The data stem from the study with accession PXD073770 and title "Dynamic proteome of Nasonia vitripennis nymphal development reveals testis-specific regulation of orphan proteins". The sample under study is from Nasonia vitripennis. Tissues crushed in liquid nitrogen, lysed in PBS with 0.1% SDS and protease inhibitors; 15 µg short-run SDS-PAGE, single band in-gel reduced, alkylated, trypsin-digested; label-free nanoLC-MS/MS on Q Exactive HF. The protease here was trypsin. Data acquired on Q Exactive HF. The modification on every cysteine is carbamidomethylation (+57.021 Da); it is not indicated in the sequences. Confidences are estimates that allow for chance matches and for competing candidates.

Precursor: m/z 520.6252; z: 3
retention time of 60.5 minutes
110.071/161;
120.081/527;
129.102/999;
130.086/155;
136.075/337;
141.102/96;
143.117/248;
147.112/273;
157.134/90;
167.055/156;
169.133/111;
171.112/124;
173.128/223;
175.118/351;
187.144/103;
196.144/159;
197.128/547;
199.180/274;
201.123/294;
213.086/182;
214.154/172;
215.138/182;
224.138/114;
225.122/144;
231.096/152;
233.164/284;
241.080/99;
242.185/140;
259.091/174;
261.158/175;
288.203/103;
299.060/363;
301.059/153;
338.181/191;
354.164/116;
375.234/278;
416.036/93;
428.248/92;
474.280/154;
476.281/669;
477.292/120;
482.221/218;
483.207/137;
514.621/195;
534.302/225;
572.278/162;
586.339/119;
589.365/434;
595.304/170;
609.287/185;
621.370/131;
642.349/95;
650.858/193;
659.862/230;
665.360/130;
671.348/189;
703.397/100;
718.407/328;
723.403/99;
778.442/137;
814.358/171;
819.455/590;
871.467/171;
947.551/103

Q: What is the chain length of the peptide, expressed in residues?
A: Its length is 13 residues.

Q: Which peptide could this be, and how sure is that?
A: QLEELKTELTSLR
Chance of being right: 99%

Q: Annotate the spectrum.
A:
mz,ion
175.12,y1 +R
288.20,y2 +L
375.23,y3 +S
476.28,y4 +T
589.37,y5 +L
718.41,y6 +E
819.46,y7 +T
947.55,y8 +K
474.28,y8(2+)
659.86,y11(2+) +EEL
586.34,y10-H2O(2+)
650.86,y11-H2O(2+)
224.14,b2-H2O
225.12,b2-NH3
354.16,b3-NH3
482.22,b4-H2O
483.21,b4-NH3
595.30,b5-H2O
723.40,b6-H2O
214.15,a2
514.62,p-H2O(3+)